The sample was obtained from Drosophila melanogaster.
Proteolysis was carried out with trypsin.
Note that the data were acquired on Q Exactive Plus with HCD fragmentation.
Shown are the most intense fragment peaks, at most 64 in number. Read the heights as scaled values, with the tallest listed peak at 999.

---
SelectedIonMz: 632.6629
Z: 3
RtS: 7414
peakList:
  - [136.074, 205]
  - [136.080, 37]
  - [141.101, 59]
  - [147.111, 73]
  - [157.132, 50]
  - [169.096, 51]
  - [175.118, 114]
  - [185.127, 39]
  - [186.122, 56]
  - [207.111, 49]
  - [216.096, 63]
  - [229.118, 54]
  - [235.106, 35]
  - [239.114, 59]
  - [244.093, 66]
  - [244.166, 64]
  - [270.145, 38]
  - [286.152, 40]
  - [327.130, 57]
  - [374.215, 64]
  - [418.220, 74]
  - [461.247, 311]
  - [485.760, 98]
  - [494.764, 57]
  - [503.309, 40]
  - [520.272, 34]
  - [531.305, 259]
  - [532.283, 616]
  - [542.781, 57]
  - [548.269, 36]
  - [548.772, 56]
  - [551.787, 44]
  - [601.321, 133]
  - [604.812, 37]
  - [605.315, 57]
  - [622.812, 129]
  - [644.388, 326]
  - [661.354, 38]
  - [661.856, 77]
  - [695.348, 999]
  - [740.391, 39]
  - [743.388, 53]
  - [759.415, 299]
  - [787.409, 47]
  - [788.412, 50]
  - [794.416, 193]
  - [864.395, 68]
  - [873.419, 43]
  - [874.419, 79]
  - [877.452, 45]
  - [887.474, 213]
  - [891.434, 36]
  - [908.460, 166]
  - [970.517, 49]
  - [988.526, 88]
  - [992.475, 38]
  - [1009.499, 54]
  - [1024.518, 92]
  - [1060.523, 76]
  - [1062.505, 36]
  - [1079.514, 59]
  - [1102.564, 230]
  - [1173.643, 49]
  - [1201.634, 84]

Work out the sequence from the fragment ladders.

The neutral mass calculated from the precursor m/z 632.6629 and charge 3+ is 1894.967 Da.

Beginning at water plus a proton (19.018), read the y ions from the C-terminus:
y1 175.118: +156.100 = R
y3 374.215: +199.097 = a gap (could be A + Q, in either order)
y4 461.247: +87.032 = S
y5 532.283: +71.036 = A
y6 695.348: +163.065 = Y
y7 794.416: +99.068 = V
y8 908.460: +114.044 = N
y9 1009.499: +101.039 = T
Last y ion to whole peptide (MH+): 886.48 = an unassigned stretch

b series (read from the N-terminus; start 1.007, a proton):
b ion 418.220: +417.213 = an unassigned stretch
b ion 531.305: +113.085 = L/I
b ion 644.388: +113.083 = L/I
b ion 759.415: +115.027 = D
b ion 887.474: +128.059 = Q
b ion 988.526: +101.052 = T
b ion 1102.564: +114.038 = N
b ion 1201.634: +99.070 = V

Reading, N- to C-terminus: <417.213>LLDQTNVYAS<199.097>R (unresolved stretches are given as masses). Read L as L or I.

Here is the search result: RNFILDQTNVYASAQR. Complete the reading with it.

417.213: RNF, 417.212 by calculation
199.097: AQ, 199.096 by calculation
Its calculated mass is 1894.965 Da, and the precursor gives 1894.967.

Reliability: 99%
Marked peaks: 175.12 = y1; 374.22 = y3; 461.25 = y4; 532.28 = y5; 695.35 = y6; 794.42 = y7; 908.46 = y8; 1009.50 = y9; 136.08 = b2^2+; 418.22 = b3; 531.31 = b4; 644.39 = b5; 759.42 = b6; 887.47 = b7; 988.53 = b8; 494.76 = b8^2+; 1102.56 = b9; 551.79 = b9^2+; 1201.63 = b10; 601.32 = b10^2+; 286.15 = y2-NH3; 891.43 = y8-NH3; 992.48 = y9-NH3; 970.52 = b8-H2O; 485.76 = b8-H2O^2+; 542.78 = b9-H2O^2+; 503.31 = a4; 1173.64 = a10; 207.11 = YA-CO internal; 216.10 = TN internal; 229.12 = LD internal; 235.11 = YA internal; 244.09 = DQ internal; 136.07 = immonium Y